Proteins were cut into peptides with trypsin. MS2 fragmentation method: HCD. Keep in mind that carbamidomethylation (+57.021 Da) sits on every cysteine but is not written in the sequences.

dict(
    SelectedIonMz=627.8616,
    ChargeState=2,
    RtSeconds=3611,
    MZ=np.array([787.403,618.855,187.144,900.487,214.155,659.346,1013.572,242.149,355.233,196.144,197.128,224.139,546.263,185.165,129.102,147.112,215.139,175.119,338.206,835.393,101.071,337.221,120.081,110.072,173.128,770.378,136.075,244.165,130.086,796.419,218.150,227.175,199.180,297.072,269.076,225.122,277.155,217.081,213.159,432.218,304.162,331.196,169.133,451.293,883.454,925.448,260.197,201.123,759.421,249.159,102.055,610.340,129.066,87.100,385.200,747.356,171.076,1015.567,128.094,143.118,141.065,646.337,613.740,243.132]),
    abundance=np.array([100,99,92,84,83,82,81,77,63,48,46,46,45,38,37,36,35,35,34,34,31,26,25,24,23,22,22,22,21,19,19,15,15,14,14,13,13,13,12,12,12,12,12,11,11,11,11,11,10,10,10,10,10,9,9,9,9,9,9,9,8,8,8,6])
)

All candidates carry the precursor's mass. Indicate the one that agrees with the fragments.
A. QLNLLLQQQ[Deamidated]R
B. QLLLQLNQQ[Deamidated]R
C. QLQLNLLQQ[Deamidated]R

(B)
b and y ions that find a matching peak: 5 for A, 10 for B and 5 for C.

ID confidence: 85%
Other possibilities: QLLLQLNQ[Deamidated]QR [10%]
Ion assignments for the first candidate: a1 = 101.071 | y1 = 175.119 | LL-CO internal = 199.180 | a2 = 214.155 | b2-H2O = 224.139 | b2-NH3 = 225.122 | LL internal = 227.175 | b2 = 242.149 | y2 = 304.162 | b3-H2O = 337.221 | b3-NH3 = 338.206 | b3 = 355.233 | y3 = 432.218 | b4-NH3 = 451.293 | y4 = 546.263 | precursor-H2O 2+ = 618.855 | y5 = 659.346 | y6-NH3 = 770.378 | y6 = 787.403 | y7-NH3 = 883.454 | y7 = 900.487 | y8 = 1013.572